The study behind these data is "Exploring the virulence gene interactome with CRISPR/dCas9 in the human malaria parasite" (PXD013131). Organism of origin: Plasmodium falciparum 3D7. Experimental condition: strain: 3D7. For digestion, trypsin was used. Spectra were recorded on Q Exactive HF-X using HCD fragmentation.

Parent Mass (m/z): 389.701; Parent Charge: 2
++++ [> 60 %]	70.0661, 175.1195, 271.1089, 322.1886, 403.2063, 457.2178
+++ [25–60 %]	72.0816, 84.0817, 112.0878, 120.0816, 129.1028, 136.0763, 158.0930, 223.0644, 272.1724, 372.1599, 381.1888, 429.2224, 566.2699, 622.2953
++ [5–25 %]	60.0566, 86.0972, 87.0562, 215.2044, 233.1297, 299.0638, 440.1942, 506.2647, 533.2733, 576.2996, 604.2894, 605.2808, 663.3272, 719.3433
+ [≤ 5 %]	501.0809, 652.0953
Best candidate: RGGGEFR
Assignment confidence: 85%
Other candidates: none close
Formula: C32H51N13O10; Cleavages seen: 3 of 6; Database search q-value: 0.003; Taxon: Plasmodium falciparum; Precursor neutral mass: 777.387 Da; Order taken from the database: G2-E5
Ions assigned:
112.0878 Imm-R-NH3
120.0816 Imm-F
158.0930 y1-NH3+
175.1195 y1+
322.1886 y2+
381.1888 precursor-NH3++
429.2224 a5+
440.1942 b5-NH3+
457.2178 b5+
604.2894 b6+
622.2953 y6+